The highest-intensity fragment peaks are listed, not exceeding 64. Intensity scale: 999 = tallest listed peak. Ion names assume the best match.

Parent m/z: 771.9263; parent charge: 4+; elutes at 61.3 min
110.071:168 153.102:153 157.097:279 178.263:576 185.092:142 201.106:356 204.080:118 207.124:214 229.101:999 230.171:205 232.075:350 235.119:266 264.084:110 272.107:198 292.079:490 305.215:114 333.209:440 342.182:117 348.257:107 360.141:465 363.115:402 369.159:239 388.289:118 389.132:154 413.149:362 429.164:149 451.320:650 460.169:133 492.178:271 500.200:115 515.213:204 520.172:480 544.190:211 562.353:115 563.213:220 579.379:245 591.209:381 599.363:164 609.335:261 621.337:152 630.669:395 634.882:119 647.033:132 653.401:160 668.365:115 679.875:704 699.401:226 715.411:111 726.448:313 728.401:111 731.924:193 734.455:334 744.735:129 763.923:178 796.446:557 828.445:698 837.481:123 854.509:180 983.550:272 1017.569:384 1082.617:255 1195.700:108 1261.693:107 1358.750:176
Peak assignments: {"451.32": "y1+ +K(+304.21)", "579.38": "y2+ +Q", "726.45": "y3+ +F", "854.51": "y4+ +Q", "983.55": "y5+ +E", "1082.62": "y6+ +V", "1195.70": "y7+ +L", "715.41": "y9++ +PH", "599.36": "b5++", "634.88": "b6++ +A", "699.40": "b7++ +E", "763.92": "b8++ +E", "828.45": "b9++ +E", "630.67": "b11+++ +PH", "668.37": "b12+++ +L", "562.35": "y2-NH3+", "837.48": "y4-NH3+", "348.26": "a1+", "110.07": "H immonium", "305.22": "whole tag"}
Peptide call: (+304.21)-AM(+15.99)K(+304.21)ELAEEEPHLVEQFQK(+304.21)
Assignment confidence: 0.99
Formula: C119[13C]21H225N27[15N]6O41S
Calculated mass: 3083.6783 Da
Explained intensity: 27%
Bonds covered: 12 of 17
Protein: Peroxisomal biogenesis factor 19 (Pex19, Q8VCI5)
Order taken from the database: A1-L5, P10-H11

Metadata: Sample: Mus musculus. Sample conditions: material: heart. Protease for the digest: trypsin. For these measurements the instrument was Orbitrap Fusion Lumos and fragmentation was done by HCD.